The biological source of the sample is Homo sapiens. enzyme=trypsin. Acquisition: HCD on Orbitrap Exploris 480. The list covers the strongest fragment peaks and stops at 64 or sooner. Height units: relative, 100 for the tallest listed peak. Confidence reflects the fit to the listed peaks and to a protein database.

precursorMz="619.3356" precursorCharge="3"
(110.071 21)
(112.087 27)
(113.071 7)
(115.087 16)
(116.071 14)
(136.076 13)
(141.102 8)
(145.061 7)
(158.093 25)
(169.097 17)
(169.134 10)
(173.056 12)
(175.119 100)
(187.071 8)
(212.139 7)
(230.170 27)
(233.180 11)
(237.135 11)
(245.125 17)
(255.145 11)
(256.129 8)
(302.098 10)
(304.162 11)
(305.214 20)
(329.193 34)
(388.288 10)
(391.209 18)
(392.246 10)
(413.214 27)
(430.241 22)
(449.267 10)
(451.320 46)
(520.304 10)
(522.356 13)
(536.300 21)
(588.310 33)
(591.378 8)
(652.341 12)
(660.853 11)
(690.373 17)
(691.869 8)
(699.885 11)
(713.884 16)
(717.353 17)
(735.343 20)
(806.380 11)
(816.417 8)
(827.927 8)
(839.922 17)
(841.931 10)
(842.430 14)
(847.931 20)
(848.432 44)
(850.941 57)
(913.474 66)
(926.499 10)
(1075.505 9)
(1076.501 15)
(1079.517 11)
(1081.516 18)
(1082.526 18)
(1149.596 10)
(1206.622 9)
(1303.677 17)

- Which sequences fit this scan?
  (tmtpro)-GSSPGPRPVEGTPASR (99%)

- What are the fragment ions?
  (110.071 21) ?
(112.087 27) imm R-NH3
(113.071 7) ?
(115.087 16) ?
(116.071 14) ?
(136.076 13) ?
(141.102 8) ?
(145.061 7) ?
(158.093 25) y1-NH3
(169.097 17) ?
(169.134 10) ?
(173.056 12) ?
(175.119 100) y1
(187.071 8) ?
(212.139 7) ?
(230.170 27) ?
(233.180 11) ?
(237.135 11) ?
(245.125 17) y2-NH3
(255.145 11) ?
(256.129 8) internal-GTP
(302.098 10) ?
(304.162 11) ?
(305.214 20) tag ion
(329.193 34) ?
(388.288 10) ?
(391.209 18) ?
(392.246 10) ?
(413.214 27) y4-NH3
(430.241 22) y4
(449.267 10) b2
(451.320 46) ?
(520.304 10) ?
(522.356 13) ?
(536.300 21) b3
(588.310 33) y6
(591.378 8) ?
(652.341 12) y13-NH3^2+
(660.853 11) y13^2+
(690.373 17) b5
(691.869 8) ?
(699.885 11) ?
(713.884 16) b12^2+
(717.353 17) y7
(735.343 20) ?
(806.380 11) ?
(816.417 8) y8
(827.927 8) ?
(839.922 17) ?
(841.931 10) ?
(842.430 14) ?
(847.931 20) ?
(848.432 44) ?
(850.941 57) ?
(913.474 66) y9
(926.499 10) b7-NH3
(1075.505 9) ?
(1076.501 15) ?
(1079.517 11) ?
(1081.516 18) ?
(1082.526 18) ?
(1149.596 10) y11-NH3
(1206.622 9) y12-NH3
(1303.677 17) y13-NH3